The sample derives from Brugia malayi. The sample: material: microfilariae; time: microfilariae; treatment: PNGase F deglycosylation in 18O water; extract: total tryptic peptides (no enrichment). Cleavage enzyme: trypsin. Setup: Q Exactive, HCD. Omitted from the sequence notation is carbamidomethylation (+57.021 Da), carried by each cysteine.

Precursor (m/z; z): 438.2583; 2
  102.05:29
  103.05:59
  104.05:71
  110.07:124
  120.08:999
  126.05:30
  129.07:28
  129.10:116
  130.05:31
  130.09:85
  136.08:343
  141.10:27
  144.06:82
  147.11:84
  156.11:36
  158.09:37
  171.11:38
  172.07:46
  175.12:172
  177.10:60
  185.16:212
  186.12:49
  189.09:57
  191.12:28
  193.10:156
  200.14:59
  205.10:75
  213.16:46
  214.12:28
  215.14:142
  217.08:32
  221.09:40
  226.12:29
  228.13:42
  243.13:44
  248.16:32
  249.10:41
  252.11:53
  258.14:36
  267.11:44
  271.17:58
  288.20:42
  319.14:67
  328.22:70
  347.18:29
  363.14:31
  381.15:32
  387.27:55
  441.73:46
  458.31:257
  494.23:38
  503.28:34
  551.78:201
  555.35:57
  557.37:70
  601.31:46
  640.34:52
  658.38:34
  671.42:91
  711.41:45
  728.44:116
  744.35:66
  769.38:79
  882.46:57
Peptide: FGNVAVLR (prob. 0.99)
Precursor error: -0.5 ppm
Matched intensity: 40%
Bonds covered: 7 of 7
From protein: Bm4766 (bma-teg-4, A0A0J9Y9F1)
Protein positions: 1047-1054
Species: Brugia malayi
Measured neutral mass: 874.502 Da
Order taken from the database: none
Labelled peaks: 175.12: y1, 288.20: y2, 387.27: y3, 458.31: y4, 557.37: y5, 671.42: y6, 728.44: y7, 205.10: b2, 319.14: b3, 158.09: y1-17, 271.17: y2-17, 711.41: y7-17, 177.10: a2, 120.08: imm(F)